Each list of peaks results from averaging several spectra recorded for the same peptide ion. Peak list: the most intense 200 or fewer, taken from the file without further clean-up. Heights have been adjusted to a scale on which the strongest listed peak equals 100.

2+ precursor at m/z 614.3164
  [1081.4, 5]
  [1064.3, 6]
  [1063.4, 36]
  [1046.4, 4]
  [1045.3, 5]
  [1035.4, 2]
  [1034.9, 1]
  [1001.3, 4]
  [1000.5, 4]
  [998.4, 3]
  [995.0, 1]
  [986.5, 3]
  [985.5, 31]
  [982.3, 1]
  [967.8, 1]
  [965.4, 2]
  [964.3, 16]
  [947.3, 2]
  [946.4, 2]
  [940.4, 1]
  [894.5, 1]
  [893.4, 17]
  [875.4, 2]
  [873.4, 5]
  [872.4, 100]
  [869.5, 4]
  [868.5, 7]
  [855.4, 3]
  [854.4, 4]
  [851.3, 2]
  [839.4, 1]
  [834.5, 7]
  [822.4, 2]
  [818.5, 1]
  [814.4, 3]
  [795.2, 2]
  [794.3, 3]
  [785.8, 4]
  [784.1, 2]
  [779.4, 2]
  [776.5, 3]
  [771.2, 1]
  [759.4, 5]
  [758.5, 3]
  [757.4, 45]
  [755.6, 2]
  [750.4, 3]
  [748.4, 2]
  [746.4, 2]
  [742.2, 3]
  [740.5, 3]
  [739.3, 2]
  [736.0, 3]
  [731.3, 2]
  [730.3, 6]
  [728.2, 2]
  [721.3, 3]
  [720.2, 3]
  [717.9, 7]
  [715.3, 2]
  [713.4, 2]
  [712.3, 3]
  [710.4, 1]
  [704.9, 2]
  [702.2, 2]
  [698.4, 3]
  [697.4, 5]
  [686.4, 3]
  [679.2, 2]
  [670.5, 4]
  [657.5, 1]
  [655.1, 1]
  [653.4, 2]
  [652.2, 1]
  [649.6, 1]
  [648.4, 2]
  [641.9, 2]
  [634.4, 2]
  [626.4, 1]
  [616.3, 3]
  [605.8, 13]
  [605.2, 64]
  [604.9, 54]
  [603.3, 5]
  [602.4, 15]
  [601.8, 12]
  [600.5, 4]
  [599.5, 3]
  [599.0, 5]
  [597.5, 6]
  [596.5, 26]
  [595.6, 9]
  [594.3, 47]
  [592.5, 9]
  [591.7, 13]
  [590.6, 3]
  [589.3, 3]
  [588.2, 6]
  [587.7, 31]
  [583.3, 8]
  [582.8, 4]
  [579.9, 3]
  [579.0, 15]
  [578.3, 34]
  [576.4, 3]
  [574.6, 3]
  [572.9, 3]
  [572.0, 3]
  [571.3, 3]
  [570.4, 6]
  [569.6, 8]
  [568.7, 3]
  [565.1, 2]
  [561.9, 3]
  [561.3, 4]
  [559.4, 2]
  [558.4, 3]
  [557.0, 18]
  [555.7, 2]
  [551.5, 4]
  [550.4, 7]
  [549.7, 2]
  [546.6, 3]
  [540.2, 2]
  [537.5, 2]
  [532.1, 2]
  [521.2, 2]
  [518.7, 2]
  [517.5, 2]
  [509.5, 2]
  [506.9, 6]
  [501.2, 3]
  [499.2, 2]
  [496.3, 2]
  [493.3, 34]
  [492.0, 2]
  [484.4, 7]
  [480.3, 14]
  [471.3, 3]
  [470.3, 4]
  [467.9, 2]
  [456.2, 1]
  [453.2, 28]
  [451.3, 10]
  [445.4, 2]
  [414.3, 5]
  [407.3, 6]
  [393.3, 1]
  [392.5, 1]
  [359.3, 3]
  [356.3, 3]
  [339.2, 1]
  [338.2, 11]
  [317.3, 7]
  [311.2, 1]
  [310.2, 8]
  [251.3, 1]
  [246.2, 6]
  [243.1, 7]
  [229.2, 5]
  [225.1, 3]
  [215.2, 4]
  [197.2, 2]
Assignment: ELIDYNYAVK
P(correct): 0.99
Molecular formula: C57H86N12O18
Calculated mass: 1226.6183 Da
Intensity explained: 41%
Cleavages seen: 7 of 9
Taxon: Schizosaccharomyces pombe
Order taken from the database: E1-L2, V9-K10
Ions assigned:
y2 246.2
y3 317.3
y4 480.3
y5 594.3
y6 757.4
y7 872.4
y8 985.5
y8 2+ 493.3
b2 243.1
b3 356.3
b6 748.4
y2-NH3 229.2
y7-H2O 854.4
b2-H2O 225.1
b3-H2O 338.2
b4-H2O 453.2
b6-H2O 730.3
b7-H2O 893.4
b8-H2O 964.3
a2 215.2
precursor-H2O 2+ 605.2
y6 M+1 758.5
y7 M+1 873.4
b7-H2O M+1 894.5
y8 M+1 986.5

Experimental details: Organism(s): Schizosaccharomyces pombe. Fragmentation type: CID. The fragment scans are low resolution (about ±0.5 m/z).